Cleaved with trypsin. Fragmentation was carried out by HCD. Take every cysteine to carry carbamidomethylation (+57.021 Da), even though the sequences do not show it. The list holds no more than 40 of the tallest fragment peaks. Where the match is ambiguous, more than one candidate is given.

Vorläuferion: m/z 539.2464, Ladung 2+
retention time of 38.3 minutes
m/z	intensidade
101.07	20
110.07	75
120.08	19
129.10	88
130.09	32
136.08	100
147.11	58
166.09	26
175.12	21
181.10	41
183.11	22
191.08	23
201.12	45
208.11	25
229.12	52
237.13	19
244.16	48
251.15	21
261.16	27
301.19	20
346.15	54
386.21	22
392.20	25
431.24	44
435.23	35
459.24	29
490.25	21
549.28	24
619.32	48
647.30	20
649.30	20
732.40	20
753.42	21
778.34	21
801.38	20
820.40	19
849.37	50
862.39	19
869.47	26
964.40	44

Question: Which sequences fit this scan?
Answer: LDAEEQMNK (0.99)

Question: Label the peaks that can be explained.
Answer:
ion	m/z
imm Q	101.07
y1-H2O	129.10
y1-NH3	130.09
y1	147.11
a2	201.12
b2	229.12
y2	261.16
y3	392.20
y5	649.30
y6	778.34
y7	849.37
y8	964.40

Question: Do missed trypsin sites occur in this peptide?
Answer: Count: 0.

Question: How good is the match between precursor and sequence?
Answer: The calculated m/z is 539.2477, so the error is -2.4 ppm.

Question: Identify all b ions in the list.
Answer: b2.

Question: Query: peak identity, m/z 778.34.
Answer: m/z 778.34, ion y6, the last 6 residues (EEQMNK), charge 1+.